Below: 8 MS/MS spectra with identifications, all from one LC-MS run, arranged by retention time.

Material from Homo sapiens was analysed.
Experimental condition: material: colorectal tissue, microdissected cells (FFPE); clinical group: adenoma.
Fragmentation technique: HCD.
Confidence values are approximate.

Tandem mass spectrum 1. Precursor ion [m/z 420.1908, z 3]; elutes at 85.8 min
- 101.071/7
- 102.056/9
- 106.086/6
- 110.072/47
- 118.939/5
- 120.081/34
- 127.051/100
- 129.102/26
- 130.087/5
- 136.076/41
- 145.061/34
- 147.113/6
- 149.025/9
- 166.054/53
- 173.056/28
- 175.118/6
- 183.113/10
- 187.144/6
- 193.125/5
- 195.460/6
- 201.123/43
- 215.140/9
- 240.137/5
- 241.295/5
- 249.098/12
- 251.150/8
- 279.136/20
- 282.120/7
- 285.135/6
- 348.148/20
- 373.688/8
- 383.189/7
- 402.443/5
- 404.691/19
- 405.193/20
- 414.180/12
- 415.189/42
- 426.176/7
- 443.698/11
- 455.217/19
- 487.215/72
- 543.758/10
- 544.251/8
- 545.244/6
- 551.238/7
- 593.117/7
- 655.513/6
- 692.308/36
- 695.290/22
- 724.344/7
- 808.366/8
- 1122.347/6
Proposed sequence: GDLSGHFEHLM[Oxidation] (prob. 99%)
Share of listed intensity explained: 57%; From protein: Annexin A3 (ANXA3, P12429); Species: Homo sapiens
Fragment ions:
m/z 102.056: imm(E)
m/z 110.072: imm(H)
m/z 120.081: imm(F)
m/z 145.061: a2
m/z 166.054: y1
m/z 173.056: b2
m/z 183.113: internal LS-H2O
m/z 201.123: internal LS
m/z 215.140: y2-CH4SO
m/z 251.150: internal HL
m/z 279.136: y2
m/z 282.120: internal SGH
m/z 285.135: internal HF
m/z 383.189: y6-CH4SO++
m/z 414.180: internal HFE
m/z 415.189: y6++
m/z 443.698: y7++
m/z 455.217: y8-CH4SO++
m/z 487.215: y8++
m/z 543.758: y9++
m/z 545.244: y4
m/z 551.238: internal HFEH
m/z 692.308: y5

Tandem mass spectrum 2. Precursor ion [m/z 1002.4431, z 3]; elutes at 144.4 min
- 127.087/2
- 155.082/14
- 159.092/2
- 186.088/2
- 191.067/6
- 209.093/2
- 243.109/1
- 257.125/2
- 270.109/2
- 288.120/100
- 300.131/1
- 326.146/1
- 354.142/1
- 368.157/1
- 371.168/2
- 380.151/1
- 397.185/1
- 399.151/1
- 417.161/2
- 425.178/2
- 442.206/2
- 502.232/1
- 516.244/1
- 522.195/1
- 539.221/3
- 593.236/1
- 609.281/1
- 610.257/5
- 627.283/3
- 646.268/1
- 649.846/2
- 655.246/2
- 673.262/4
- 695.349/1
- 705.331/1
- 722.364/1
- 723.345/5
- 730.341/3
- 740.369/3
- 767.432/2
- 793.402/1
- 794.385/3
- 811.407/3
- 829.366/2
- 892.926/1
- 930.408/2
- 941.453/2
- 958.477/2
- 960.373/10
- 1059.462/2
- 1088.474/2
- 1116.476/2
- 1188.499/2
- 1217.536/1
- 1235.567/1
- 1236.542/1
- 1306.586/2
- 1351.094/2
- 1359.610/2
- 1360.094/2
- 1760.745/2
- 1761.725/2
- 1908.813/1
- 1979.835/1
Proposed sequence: GGGQAANALAFGNSWQEETRPGC[Carbamidomethyl]GATEPGD (prob. 90%)
Share of listed intensity explained: 79%; From protein: IgGFc-binding protein (FCGBP, Q9Y6R7); Species: Homo sapiens
Fragment ions:
m/z 127.087: internal PG-CO
m/z 155.082: internal PG
m/z 159.092: imm(W)
m/z 186.088: internal GQ
m/z 191.067: y2
m/z 243.109: internal GGQ
m/z 257.125: internal GQA
m/z 270.109: y3-H2O
m/z 288.120: y3
m/z 300.131: b4
m/z 354.142: b5-NH3
m/z 371.168: b5
m/z 399.151: y4-H2O
m/z 417.161: y4
m/z 425.178: b6-NH3
m/z 442.206: b6
m/z 516.244: internal EETR
m/z 539.221: b7-NH3
m/z 609.281: b8-H2O
m/z 610.257: b8-NH3
m/z 627.283: b8
m/z 646.268: y7
m/z 722.364: b9-H2O
m/z 723.345: b9-NH3
m/z 740.369: b9
m/z 793.402: b10-H2O
m/z 794.385: b10-NH3
m/z 811.407: b10
m/z 941.453: b11-NH3
m/z 958.477: b11
m/z 960.373: y10
m/z 1116.476: y11
m/z 1351.094: b27-NH3++
m/z 1359.610: b27++

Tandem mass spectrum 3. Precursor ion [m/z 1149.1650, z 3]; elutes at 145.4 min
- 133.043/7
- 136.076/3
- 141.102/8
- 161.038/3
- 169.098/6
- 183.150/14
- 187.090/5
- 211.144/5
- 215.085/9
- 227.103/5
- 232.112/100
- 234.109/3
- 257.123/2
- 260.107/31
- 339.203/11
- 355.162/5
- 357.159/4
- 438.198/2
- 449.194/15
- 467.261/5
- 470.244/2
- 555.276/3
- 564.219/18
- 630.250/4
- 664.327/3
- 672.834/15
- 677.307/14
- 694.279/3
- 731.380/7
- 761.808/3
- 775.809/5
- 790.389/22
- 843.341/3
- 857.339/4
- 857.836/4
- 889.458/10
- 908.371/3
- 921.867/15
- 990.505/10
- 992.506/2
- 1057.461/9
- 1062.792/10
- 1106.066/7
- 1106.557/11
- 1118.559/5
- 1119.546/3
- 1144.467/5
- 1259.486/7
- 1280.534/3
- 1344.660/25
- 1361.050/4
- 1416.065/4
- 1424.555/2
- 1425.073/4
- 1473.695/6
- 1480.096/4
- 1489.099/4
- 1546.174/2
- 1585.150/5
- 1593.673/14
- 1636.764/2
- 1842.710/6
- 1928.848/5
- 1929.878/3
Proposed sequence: C[Carbamidomethyl]VPIQQC[Carbamidomethyl]GC[Carbamidomethyl]YHN[Deamidated]GAYYEPEQTVLIDNC[Carbamidomethyl]R (prob. 95%)
Share of listed intensity explained: 65%; From protein: IgGFc-binding protein (FCGBP, Q9Y6R7); Species: Homo sapiens
Fragment ions:
m/z 133.043: a1
m/z 136.076: imm(Y)
m/z 183.150: internal PI-CO
m/z 211.144: internal PI
m/z 227.103: internal EP
m/z 232.112: a2
m/z 257.123: internal QQ
m/z 260.107: b2
m/z 339.203: internal PIQ
m/z 355.162: internal PEQ
m/z 357.159: b3
m/z 449.194: y3
m/z 467.261: internal PIQQ
m/z 470.244: b4
m/z 555.276: internal PEQTV
m/z 564.219: y4
m/z 664.327: y11-NH3++
m/z 672.834: y11++
m/z 677.307: y5
m/z 790.389: y6
m/z 889.458: y7
m/z 990.505: y8
m/z 1062.792: y26+++
m/z 1118.559: y9
m/z 1344.660: y11
m/z 1473.695: y12
m/z 1636.764: y13

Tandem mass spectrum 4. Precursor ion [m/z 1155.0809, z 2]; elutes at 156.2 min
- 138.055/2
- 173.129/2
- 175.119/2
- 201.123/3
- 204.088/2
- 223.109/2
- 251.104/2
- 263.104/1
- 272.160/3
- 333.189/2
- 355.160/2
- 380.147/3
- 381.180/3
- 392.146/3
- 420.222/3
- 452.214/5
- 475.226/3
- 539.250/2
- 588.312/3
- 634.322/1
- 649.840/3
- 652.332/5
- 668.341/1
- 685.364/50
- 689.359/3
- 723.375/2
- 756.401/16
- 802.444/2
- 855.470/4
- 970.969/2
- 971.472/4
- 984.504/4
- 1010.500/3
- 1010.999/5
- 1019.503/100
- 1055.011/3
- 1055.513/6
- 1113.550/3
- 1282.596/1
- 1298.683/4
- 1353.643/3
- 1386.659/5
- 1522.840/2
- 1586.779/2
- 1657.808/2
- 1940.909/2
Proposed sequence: SLAPPGEASLC[Carbamidomethyl]LEEVAPPASGTR (prob. 99%)
Share of listed intensity explained: 87%; From protein: Endophilin-B2 (SH3GLB2, Q9NR46); Species: Homo sapiens
Fragment ions:
m/z 173.129: a2
m/z 175.119: y1
m/z 201.123: b2
m/z 272.160: b3
m/z 333.189: y3
m/z 355.160: internal PGEA
m/z 381.180: internal PPGE
m/z 420.222: y4
m/z 452.214: internal PPGEA
m/z 539.250: internal PPGEAS
m/z 588.312: y6
m/z 634.322: b7-H2O
m/z 652.332: b7
m/z 668.341: y7-NH3
m/z 685.364: y7
m/z 723.375: b8
m/z 756.401: y8
m/z 855.470: y9
m/z 970.969: y19++
m/z 971.472: y19++ M+1
m/z 984.504: y10
m/z 1010.500: y20-H2O++
m/z 1010.999: y20-NH3++
m/z 1019.503: y20++
m/z 1055.011: y21++
m/z 1055.513: y21++ M+1
m/z 1113.550: y11
m/z 1386.659: y13
m/z 1586.779: y15
m/z 1657.808: y16
m/z 1940.909: y19

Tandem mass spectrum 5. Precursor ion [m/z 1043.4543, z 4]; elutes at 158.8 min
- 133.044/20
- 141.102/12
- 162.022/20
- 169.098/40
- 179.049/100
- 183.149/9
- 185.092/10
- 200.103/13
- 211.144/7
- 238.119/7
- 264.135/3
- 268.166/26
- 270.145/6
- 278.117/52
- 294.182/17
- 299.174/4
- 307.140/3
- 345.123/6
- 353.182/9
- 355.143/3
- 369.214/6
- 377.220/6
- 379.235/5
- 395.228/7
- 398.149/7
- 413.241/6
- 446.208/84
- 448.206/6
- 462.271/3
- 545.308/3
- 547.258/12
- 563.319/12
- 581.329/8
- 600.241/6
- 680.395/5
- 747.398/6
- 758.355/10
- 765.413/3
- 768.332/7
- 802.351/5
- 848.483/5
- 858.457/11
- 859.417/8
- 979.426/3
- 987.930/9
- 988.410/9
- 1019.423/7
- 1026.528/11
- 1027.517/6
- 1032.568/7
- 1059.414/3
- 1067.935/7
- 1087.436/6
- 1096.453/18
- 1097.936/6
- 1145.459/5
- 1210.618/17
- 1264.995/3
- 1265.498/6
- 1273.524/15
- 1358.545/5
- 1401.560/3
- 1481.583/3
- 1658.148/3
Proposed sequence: AQVGC[Carbamidomethyl]EITC[Carbamidomethyl]PENSHYEVC[Carbamidomethyl]GPPC[Carbamidomethyl]PASC[Carbamidomethyl]PSPAPLTTPAVC[Carbamidomethyl] (prob. 90%)
Share of listed intensity explained: 75%; From protein: IgGFc-binding protein (FCGBP, Q9Y6R7); Species: Homo sapiens
Fragment ions:
m/z 133.044: imm(C(cam))
m/z 141.102: internal PA-CO
m/z 169.098: internal PA
m/z 179.049: y1
m/z 183.149: internal PL-CO
m/z 185.092: internal PS
m/z 200.103: b2
m/z 211.144: internal PL
m/z 268.166: internal PAV
m/z 270.145: internal TPA
m/z 278.117: y2
m/z 299.174: b3
m/z 345.123: internal SC[Carbamidomethyl]P
m/z 353.182: internal PSPA
m/z 355.143: internal PPC[Carbamidomethyl]
m/z 369.214: internal TPAV
m/z 379.235: internal PAPL
m/z 413.241: internal PLTT
m/z 446.208: y4
m/z 547.258: y5
m/z 563.319: internal PSPAPL
m/z 581.329: internal PAPLTT
m/z 758.355: b7
m/z 979.426: b17-NH3++
m/z 987.930: b17++
m/z 1019.423: b9
m/z 1026.528: y10
m/z 1059.414: b18-NH3++
m/z 1067.935: b18++
m/z 1087.436: b19-H2O++
m/z 1096.453: b19++
m/z 1210.618: y12
m/z 1264.995: b22-NH3++
m/z 1265.498: b22-NH3++ M+1
m/z 1273.524: b22++

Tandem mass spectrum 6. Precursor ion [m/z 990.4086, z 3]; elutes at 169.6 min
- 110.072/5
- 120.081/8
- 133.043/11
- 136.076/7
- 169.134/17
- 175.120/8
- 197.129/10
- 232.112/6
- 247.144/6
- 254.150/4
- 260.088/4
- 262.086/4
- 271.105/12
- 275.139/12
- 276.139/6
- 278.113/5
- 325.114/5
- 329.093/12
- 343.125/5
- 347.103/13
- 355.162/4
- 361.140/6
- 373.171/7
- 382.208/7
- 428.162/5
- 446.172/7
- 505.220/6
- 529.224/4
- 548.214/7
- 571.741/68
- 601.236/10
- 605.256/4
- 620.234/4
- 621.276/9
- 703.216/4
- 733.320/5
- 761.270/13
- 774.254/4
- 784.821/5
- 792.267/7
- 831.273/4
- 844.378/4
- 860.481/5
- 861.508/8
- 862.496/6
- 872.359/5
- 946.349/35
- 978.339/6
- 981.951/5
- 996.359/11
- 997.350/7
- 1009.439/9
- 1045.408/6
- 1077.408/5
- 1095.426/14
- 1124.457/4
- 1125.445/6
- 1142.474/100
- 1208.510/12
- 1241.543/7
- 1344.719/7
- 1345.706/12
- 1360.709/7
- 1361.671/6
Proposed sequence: EGC[Carbamidomethyl]VC[Carbamidomethyl]DAGFVLSGDTC[Carbamidomethyl]VPVGQC[Carbamidomethyl]GC[Carbamidomethyl]LHD (prob. 99%)
Share of listed intensity explained: 71%; From protein: IgGFc-binding protein (FCGBP, Q9Y6R7); Species: Homo sapiens
Fragment ions:
m/z 110.072: imm(H)
m/z 120.081: imm(F)
m/z 133.043: imm(C(cam))
m/z 169.134: internal VP-CO
m/z 197.129: internal VP
m/z 247.144: internal FV
m/z 254.150: internal PVG
m/z 260.088: internal SGD
m/z 262.086: internal TC[Carbamidomethyl]
m/z 271.105: y2
m/z 329.093: b3-H2O
m/z 347.103: b3
m/z 373.171: internal LSGD
m/z 382.208: internal PVGQ
m/z 428.162: b4-H2O
m/z 446.172: b4
m/z 571.741: y10++
m/z 601.236: y5
m/z 621.276: y11++
m/z 703.216: b6-H2O
m/z 761.270: y6
m/z 774.254: b7-H2O
m/z 792.267: b7
m/z 831.273: b8-H2O
m/z 946.349: y8
m/z 978.339: b9-H2O
m/z 996.359: b9
m/z 1077.408: b10-H2O
m/z 1095.426: b10
m/z 1124.457: y10-H2O
m/z 1125.445: y10-NH3
m/z 1142.474: y10
m/z 1208.510: b11
m/z 1241.543: y11

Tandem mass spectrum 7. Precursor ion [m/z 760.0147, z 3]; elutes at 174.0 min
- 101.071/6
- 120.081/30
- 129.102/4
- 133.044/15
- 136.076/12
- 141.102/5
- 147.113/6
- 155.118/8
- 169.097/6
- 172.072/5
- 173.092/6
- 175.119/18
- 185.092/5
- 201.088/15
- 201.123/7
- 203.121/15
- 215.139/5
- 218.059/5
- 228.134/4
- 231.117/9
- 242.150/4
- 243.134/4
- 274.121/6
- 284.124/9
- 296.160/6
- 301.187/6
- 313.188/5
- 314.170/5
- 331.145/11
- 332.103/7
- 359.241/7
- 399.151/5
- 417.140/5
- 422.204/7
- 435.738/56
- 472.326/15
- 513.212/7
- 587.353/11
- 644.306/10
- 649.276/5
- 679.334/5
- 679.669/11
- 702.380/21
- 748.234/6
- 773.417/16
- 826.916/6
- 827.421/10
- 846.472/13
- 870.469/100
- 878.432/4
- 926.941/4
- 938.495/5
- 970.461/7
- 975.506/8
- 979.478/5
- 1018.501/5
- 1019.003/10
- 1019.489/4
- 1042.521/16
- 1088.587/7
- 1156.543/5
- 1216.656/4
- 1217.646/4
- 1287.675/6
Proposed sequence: EALC[Carbamidomethyl]GLC[Carbamidomethyl]GNFNGDPADDLALR (prob. 99%)
Share of listed intensity explained: 63%; From protein: IgGFc-binding protein (FCGBP, Q9Y6R7); Species: Homo sapiens
Fragment ions:
m/z 120.081: imm(F)
m/z 133.044: imm(C(cam))
m/z 141.102: internal PA-CO
m/z 169.097: internal PA
m/z 172.072: internal GN
m/z 173.092: a2
m/z 175.119: y1
m/z 201.088: b2
m/z 218.059: internal C[Carbamidomethyl]G
m/z 274.121: internal LC[Carbamidomethyl]
m/z 284.124: internal DPA
m/z 296.160: b3-H2O
m/z 314.170: b3
m/z 331.145: internal LC[Carbamidomethyl]G
m/z 332.103: internal C[Carbamidomethyl]GN
m/z 359.241: y3
m/z 399.151: internal DPAD
m/z 435.738: y8++
m/z 472.326: y4
m/z 513.212: b5-H2O
m/z 587.353: y5
m/z 644.306: b6
m/z 702.380: y6
m/z 773.417: y7
m/z 870.469: y8
m/z 1042.521: y10

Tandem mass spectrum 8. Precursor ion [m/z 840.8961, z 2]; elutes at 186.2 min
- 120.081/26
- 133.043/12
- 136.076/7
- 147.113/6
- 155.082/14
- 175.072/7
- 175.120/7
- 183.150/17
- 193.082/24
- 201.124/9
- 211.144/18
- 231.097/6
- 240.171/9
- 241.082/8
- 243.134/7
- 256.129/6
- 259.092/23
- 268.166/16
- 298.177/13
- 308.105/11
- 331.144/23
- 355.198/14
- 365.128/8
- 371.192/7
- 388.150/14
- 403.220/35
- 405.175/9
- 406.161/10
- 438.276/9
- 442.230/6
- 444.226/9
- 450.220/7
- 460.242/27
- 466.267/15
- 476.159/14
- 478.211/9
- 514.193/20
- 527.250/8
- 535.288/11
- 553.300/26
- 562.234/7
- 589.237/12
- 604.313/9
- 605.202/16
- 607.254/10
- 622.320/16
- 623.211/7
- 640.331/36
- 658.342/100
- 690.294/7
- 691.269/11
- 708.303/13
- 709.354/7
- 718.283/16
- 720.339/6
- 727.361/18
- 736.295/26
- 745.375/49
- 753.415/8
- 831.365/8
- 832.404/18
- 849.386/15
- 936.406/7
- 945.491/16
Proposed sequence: EEFC[Carbamidomethyl]GLLSSPTGPLSS (prob. 99%)
Share of listed intensity explained: 78%; From protein: IgGFc-binding protein (FCGBP, Q9Y6R7); Species: Homo sapiens
Fragment ions:
m/z 120.081: imm(F)
m/z 133.043: imm(C(cam))
m/z 155.082: internal GP
m/z 175.072: y2-H2O
m/z 183.150: internal PL-CO
m/z 193.082: y2
m/z 201.124: internal LS
m/z 211.144: internal PL
m/z 231.097: a2
m/z 241.082: b2-H2O
m/z 256.129: internal PTG
m/z 259.092: b2
m/z 268.166: internal GPL
m/z 298.177: internal PLS
m/z 308.105: internal FC[Carbamidomethyl]
m/z 331.144: internal C[Carbamidomethyl]GL
m/z 355.198: internal GPLS
m/z 365.128: internal FC[Carbamidomethyl]G
m/z 388.150: b3-H2O
m/z 403.220: y4
m/z 406.161: b3
m/z 442.230: y5-H2O
m/z 444.226: internal C[Carbamidomethyl]GLL
m/z 460.242: y5
m/z 466.267: internal PTGPL
m/z 478.211: internal FC[Carbamidomethyl]GL
m/z 553.300: internal PTGPLS
m/z 605.202: b5-H2O
m/z 623.211: b5
m/z 640.331: y7-H2O
m/z 658.342: y7
m/z 708.303: a6
m/z 718.283: b6-H2O
m/z 727.361: y8-H2O
m/z 736.295: b6
m/z 745.375: y8
m/z 831.365: b7-H2O
m/z 832.404: y9
m/z 849.386: b7
m/z 936.406: b8
m/z 945.491: y10